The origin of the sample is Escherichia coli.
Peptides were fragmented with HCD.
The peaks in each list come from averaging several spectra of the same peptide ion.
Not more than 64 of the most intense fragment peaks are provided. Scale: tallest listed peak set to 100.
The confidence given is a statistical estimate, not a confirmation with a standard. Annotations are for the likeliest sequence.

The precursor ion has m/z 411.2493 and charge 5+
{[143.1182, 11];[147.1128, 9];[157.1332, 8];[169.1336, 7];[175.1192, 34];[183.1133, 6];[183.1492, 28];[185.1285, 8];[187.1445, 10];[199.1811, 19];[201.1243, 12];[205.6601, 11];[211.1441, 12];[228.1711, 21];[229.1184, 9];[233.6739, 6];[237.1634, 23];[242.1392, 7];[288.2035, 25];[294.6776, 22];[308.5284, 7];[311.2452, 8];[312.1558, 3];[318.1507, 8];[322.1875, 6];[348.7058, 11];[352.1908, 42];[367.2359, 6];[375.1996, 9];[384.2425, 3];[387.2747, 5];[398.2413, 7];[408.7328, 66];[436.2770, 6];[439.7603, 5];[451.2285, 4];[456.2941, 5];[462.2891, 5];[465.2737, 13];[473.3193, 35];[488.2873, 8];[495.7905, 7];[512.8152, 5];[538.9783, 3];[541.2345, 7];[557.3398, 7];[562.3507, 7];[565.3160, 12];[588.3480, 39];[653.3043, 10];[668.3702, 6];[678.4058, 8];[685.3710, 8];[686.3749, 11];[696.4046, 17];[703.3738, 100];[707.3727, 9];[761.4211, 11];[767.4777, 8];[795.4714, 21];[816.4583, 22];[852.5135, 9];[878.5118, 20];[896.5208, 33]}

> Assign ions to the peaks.
y1 175.1192 | y2 288.2035 | y4 473.3193 | y4++ 237.1634 | y5 588.3480 | y5++ 294.6776 | y6 703.3738 | y6++ 352.1908 | y7 816.4583 | y7++ 408.7328 | y8++ 465.2737 | y14+++ 538.9783 | b2 228.1711 | b8++ 462.2891 | b8+++ 308.5284 | b10++ 562.3507 | y4-NH3 456.2941 | b2-NH3 211.1441 | VT-H2O internal 183.1133 | VT internal 201.1243 | ID internal 229.1184 | PITLRD internal 696.4046

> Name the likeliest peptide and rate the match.
1. VKPITLRDVTIIDDGKLR: 0.99

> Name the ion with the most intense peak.
Peak at m/z 703.3738, assigned y6: the last 6 residues (DDGKLR), charge 1+.

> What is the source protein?
Proline/betaine transporter (proP, P0C0L7), residues 7 to 24.

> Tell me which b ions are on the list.
b2, b8 and b10.